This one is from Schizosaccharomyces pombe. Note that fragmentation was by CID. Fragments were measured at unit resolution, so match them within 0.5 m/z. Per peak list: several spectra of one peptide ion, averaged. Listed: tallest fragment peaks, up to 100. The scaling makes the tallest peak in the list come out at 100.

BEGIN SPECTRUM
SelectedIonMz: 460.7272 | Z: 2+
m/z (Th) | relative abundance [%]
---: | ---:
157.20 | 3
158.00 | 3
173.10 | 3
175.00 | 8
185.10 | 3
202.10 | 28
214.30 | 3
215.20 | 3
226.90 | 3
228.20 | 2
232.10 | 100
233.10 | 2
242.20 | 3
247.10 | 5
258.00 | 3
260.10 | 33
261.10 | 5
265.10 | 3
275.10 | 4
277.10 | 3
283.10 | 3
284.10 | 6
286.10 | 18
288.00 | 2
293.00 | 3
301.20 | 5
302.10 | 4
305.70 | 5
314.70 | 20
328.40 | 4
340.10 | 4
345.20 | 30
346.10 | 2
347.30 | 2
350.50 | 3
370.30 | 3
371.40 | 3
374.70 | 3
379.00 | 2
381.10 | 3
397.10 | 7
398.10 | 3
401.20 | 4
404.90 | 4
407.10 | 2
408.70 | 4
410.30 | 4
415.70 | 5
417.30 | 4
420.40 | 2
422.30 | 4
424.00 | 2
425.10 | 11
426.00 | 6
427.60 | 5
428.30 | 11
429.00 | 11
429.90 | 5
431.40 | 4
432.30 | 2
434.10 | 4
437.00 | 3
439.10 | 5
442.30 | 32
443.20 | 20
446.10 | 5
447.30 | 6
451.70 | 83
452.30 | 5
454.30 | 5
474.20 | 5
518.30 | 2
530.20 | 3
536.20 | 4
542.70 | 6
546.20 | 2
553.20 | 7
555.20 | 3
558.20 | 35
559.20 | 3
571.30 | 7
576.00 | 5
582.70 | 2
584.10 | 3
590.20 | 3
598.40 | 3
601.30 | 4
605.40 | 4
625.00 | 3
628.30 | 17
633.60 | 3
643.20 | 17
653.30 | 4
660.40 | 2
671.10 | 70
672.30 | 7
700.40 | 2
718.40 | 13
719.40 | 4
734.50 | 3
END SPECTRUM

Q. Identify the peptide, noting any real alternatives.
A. EYGPEIGR
Posterior probability: 99%

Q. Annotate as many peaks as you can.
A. 175.00 [y1], 232.10 [y2], 265.10 [a2], 275.10 [b2-H2O], 286.10 [y5++], 293.00 [b2], 314.70 [y6++], 345.20 [y3], 429.00 [b4-H2O], 451.70 [p-H2O++], 474.20 [y4], 558.20 [b5-H2O], 559.20 [b5-H2O M+1], 571.30 [y5], 628.30 [y6], 718.40 [a7]

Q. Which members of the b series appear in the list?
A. b2.

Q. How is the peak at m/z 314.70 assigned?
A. Peak at m/z 314.70, assigned y6++: the last 6 residues (GPEIGR), charge 2+.

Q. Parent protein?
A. Phosphoribosylglycinamide formyltransferase (ade5, Q9UUK7), residues 68 to 75.

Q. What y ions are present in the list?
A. y1, y2, y3, y4, y5 and y6.